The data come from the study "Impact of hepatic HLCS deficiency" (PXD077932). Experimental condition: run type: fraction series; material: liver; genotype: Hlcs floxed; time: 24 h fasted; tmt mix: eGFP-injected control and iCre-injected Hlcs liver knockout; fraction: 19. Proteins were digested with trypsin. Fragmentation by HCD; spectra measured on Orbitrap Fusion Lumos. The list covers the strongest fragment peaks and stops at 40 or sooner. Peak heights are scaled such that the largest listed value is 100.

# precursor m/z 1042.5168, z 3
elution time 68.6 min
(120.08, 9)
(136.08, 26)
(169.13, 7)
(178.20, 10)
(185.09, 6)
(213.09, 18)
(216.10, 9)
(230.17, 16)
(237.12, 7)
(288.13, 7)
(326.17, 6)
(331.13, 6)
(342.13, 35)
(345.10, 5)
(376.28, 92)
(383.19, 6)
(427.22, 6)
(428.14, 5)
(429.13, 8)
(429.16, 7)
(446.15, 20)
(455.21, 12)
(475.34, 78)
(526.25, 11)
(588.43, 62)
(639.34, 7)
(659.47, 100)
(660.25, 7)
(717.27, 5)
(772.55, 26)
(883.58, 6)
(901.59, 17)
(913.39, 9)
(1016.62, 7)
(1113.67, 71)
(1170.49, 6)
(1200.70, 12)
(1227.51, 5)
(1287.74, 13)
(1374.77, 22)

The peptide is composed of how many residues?
Its length is 28 residues.

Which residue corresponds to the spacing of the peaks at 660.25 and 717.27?
Difference 57.02, in line with glycine (G) (residue mass 57.02).

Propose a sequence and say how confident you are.
  TNDDVDGPVEGAGFTYISSSPDEIALVK(+229.16), 99%

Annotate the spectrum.
y4 at 659.47, y1 at 376.28, y2 at 475.34, y8 at 1113.67, y3 at 588.43, PDE internal at 342.13, y5 at 772.55, imm. Y at 136.08, y11 at 1374.77, b4 at 446.15, PD internal at 213.09, y6 at 901.59, whole tag at 230.17, y10 at 1287.74, PDEI internal at 455.21, y9 at 1200.70, PDEIA internal at 526.25, b9 at 913.39, imm. F at 120.08, b2 at 216.10, b4-NH3 at 429.13, b6 at 660.25, PDEIAL internal at 639.34, SPDE internal at 429.16, y7 at 1016.62, b3 at 331.13, b12 at 1170.49, GPVE internal at 383.19, SP internal at 185.09, PVE internal at 326.17, y6-H2O at 883.58, b7 at 717.27, NDD internal at 345.10, b4-H2O at 428.14, b13 at 1227.51